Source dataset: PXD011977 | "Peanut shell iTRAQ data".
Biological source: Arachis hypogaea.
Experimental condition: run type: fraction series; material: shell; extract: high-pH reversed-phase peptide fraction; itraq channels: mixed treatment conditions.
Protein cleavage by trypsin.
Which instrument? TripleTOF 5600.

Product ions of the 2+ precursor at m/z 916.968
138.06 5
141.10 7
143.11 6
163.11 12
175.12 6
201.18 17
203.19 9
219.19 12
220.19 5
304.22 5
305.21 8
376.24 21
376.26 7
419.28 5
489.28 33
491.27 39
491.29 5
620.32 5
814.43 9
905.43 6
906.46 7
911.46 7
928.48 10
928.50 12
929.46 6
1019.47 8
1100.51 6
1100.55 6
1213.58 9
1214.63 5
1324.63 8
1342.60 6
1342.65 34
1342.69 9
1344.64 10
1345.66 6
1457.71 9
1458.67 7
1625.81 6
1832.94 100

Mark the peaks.
y1 175.12
y4 489.28
y7 814.43
y8 928.48
y10 1100.55
y12 1342.65
y13 1457.71
b1 376.24
b2 491.27
b3 620.32
b6 905.43
b7 1019.47
b10 1344.64
y8-NH3 911.46
y12-H2O 1324.63

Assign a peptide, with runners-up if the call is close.
[+304.2054]-AN[+0.9840]EIGDNPLDLSNR 99%

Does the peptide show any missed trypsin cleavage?
There are none.

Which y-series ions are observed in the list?
y1, y4, y7, y8, y10, y12 and y13.